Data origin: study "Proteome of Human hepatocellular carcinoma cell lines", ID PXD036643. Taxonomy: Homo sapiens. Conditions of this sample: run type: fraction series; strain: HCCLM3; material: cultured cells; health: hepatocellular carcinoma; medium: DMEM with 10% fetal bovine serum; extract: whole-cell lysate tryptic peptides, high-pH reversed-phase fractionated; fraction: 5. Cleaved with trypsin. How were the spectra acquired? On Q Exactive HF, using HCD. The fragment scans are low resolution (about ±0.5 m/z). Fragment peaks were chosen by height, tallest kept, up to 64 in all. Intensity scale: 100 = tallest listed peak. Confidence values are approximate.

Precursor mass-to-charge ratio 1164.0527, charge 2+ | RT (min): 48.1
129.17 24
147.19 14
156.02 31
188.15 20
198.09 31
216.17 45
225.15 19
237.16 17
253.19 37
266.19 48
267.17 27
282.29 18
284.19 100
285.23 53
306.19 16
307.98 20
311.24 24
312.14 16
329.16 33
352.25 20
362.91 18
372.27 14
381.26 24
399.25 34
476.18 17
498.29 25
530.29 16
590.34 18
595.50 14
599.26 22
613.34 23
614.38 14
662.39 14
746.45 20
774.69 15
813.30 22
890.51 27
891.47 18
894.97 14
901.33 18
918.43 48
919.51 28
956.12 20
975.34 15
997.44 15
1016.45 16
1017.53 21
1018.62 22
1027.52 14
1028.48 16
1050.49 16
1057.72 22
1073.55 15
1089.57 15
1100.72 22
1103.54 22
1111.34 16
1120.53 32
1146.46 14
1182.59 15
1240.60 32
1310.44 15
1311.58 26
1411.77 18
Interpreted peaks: 147.19 y1 | 284.19 y2 | 399.25 y3 | 498.29 y4 | 613.34 y5 | 216.17 b2 | 329.16 b3 | 476.18 b4 | 918.43 b8 | 1017.53 b9 | 129.17 y1-H2O | 266.19 y2-H2O | 381.26 y3-H2O | 997.44 y9-H2O | 198.09 b2-H2O | 311.24 b3-H2O | 188.15 a2 | 890.51 a8 | 919.51 b8 iso1
Best hit: NTLFGTFHVAHSSSLDDVDHK
Posterior probability: 99%
Modified residues: none; Molecular formula: C102H151N29O34; Precursor mass error: -3.0 ppm; Intensity explained: 40%; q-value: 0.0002; Source protein: Stromal interaction molecule 1 (STIM1, Q13586); Protein positions: 388-408; Organism: Homo sapiens; Precursor neutral mass: 2326.091 Da; Order taken from the database: N1-T2, G5-H8, A10-D16